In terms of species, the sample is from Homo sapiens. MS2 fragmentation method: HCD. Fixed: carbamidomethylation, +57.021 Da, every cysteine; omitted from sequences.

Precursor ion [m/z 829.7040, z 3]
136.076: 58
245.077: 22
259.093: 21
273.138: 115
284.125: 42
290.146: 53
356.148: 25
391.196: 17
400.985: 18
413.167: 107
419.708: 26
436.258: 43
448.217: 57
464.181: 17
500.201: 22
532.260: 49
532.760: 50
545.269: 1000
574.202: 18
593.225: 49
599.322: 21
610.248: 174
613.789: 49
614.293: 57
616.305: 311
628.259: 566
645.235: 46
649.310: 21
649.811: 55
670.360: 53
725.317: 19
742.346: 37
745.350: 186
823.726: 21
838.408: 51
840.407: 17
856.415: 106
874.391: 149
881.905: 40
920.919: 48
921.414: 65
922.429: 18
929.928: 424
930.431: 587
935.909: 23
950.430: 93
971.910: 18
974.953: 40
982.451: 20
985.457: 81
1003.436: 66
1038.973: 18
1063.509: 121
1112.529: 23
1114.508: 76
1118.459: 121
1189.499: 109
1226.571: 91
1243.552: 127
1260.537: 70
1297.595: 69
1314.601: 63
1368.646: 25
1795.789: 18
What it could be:
1. GPEESQPPQLYAADEEEAPGTRD as its M+1 isotope | 90%
Calculated mass: 2485.0881 Da
Cleavages seen: 18 of 22
Protein: Exosome complex component MTR3 (EXOSC6, Q5RKV6)
Location: 10-32
Precursor neutral mass: 2486.090 Da (M+1 peak)
Order taken from the database: G1-E3, P8-Q9, R22-D23
Peak annotations: imm(Y) 136.076, DE internal 245.077, EE internal 259.093, y5(2+) 273.138, b3 284.125, y2 290.146, PEE internal 356.148, y3 391.196, b4 413.167, PPQL internal 436.258, y4 448.217, b5 500.201, y5 545.269, PPQLY internal 599.322, b6-H2O 610.248, y6 616.305, b6 628.259, PPQLYA internal 670.360, b7 725.317, y7 745.350, y8 874.391, y17-H2O(2+) 920.919, y17-NH3(2+) 921.414, a9 922.429, y17(2+) 929.928, y17(2+) 13C 930.431, b9 950.430, y9 1003.436, b10 1063.509, y10 1118.459, y11 1189.499, b11 1226.571, precursor(2+) 1243.552, y12 1260.537, b13 1368.646